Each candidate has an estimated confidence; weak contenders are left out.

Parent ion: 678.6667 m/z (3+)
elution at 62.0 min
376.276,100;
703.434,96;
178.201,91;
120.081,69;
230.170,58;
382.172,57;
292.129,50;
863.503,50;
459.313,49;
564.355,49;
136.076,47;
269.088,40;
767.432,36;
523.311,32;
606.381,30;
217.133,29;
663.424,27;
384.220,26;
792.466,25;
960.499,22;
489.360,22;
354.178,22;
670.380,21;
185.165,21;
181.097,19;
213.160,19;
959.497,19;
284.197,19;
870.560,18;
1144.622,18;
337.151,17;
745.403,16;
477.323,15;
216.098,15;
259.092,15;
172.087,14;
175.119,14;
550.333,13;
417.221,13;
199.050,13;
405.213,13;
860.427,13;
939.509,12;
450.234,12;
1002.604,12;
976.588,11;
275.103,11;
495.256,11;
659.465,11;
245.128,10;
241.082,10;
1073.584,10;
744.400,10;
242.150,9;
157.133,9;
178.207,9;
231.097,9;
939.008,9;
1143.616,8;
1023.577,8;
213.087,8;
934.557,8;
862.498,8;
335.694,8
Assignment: YQLQSQENFEPFM(ox)K(tmt)
Posterior probability: 0.85
Other candidates: nothing close
Mods: oxidation on M13 and a TMT 6/10/11-plex tag on K14; Theoretical neutral mass: 2032.9767 Da; Precursor error: +0.8 ppm; Bond coverage: 6 of 13; From protein: Fatty acid-binding protein, liver (Fabp1, P12710); Protein positions: 7-20; Organism: Mus musculus
Identified fragments:
ion	m/z
imm F	120.081
imm Y	136.076
whole tag	230.170
b2-NH3	275.103
b2	292.129
y3++	335.694
y1	376.276
y4++	384.220
b3	405.213
y2-CH4SO	459.313
y2	523.311
y3-CH4SO	606.381
y3	670.380
y4-CH4SO	703.434
y4	767.432

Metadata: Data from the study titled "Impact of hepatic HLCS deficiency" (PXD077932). The sample was taken from Mus musculus. Sample details: run type: fraction series; material: liver; genotype: Hlcs floxed; time: 24 h fasted; tmt mix: eGFP-injected control and iCre-injected Hlcs liver knockout; fraction: 17. Protein cleavage by trypsin. Mass spectrometer: Orbitrap Fusion Lumos. Fragmentation method: HCD.